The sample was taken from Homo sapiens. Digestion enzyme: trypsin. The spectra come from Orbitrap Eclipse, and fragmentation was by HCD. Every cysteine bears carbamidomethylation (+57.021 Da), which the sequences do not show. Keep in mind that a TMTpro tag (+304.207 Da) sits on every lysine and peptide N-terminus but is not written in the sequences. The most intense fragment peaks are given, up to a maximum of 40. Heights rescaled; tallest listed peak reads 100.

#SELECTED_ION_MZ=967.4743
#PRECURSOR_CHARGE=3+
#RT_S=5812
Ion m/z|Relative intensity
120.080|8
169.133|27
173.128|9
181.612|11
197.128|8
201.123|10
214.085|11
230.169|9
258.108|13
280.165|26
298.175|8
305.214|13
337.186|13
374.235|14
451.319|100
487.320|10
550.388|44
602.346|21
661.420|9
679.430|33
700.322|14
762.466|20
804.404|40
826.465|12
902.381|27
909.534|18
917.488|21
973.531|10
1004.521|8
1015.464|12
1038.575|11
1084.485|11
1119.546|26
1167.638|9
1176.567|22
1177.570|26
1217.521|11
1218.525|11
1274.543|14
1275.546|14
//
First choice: S[Phospho]LDSDLSDGPVTVQEFM[Oxidation]EVK
Confidence: 99%
Elemental formula: C110[13C]14H201N24[15N]4O46PS; Calculated mass: 2899.4059 Da; Precursor error: -1.7 ppm; Intensity explained: 91%; Backbone bonds with an ion: 10 of 19; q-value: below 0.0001; Source protein: ARF GTPase-activating protein GIT2 (GIT2, Q14161); Protein positions: 415-434; Species: Homo sapiens; Order not shown by the fragments: S1-D3, S4-D5, S7-D8, P10-E15
Annotated peaks: 120.080 imm. F | 169.133 int. PV-28 | 173.128 int. LS-28 | 197.128 int. PV | 201.123 int. LS | 258.108 int. QE | 280.165 int. PVT-18 | 298.175 int. PVT | 305.214 whole tag | 451.319 y1 | 487.320 b2-98 | 550.388 y2 | 602.346 b3-98 | 661.420 y3-18 | 679.430 y3 | 700.322 b3 | 762.466 y4-64 | 804.404 b5-98 | 826.465 y4 | 902.381 b5 | 909.534 y5-64 | 917.488 b6-98 | 973.531 y5 | 1004.521 b7-98 | 1015.464 b6 | 1038.575 y6-64 | 1084.485 b7-18 | 1119.546 b8-98 | 1176.567 b9-98 | 1177.570 b9-98 M+1 | 1217.521 b8 | 1218.525 b8 M+1 | 1274.543 b9 | 1275.546 b9 M+1